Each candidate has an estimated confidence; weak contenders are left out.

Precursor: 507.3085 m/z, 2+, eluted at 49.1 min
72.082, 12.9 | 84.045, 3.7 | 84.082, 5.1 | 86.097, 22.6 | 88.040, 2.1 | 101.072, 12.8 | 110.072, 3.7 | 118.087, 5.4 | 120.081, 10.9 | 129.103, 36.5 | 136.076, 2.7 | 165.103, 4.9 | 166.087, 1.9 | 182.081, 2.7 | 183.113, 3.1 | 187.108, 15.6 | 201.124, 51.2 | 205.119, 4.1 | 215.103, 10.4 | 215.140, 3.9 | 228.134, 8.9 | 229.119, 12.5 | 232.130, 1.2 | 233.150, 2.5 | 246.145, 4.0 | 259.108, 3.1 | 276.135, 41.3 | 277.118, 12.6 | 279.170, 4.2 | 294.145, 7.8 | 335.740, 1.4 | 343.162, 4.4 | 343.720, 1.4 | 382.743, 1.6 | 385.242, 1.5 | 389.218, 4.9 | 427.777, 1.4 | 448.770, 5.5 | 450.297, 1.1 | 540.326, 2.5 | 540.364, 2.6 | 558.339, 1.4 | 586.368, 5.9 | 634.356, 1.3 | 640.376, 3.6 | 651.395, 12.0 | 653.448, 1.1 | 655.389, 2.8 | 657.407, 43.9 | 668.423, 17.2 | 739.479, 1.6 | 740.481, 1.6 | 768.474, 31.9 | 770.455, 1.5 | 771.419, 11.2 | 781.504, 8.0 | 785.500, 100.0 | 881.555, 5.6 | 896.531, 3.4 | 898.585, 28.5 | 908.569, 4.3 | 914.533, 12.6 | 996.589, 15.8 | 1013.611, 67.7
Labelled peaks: 118.09 [y1 +V]; 246.15 [y2 +Q]; 586.37 [y5 +RAL]; 657.41 [y6 +A]; 785.50 [y7 +K]; 898.59 [y8 +I]; 229.12 [b2 +DI]; 655.39 [b6]; 768.47 [b7 +L]; 896.53 [b8 +Q]; 448.77 [b8++]; 228.13 [y2-H2O]; 640.38 [y6-NH3]; 881.56 [y8-NH3]; 88.04 [a1]; 201.12 [a2]; 740.48 [a7]; 1013.61 [precursor]; 72.08 [V immonium]; 84.05 [Q-NH3 immonium]; 84.08 [K-NH3 immonium]; 86.10 [L/I immonium]; 101.07 [Q immonium]
Best match: DIKARALQV
Confidence in the match: firm
Chemical formula: C44H80N14O13; Cleavages seen: 7 of 8; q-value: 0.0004; Species: Homo sapiens; Stretches of unproven order: R5-A6

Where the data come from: Sampled organism(s): Homo sapiens. Sample details: material: lung tumor tissue; clinical group: non-small cell lung carcinoma; extract: MHC class I immunoprecipitation (W6/32), eluted peptides. Digestion protocol: none (no protease). The mass spectrometer used for acquisition was orbitrap.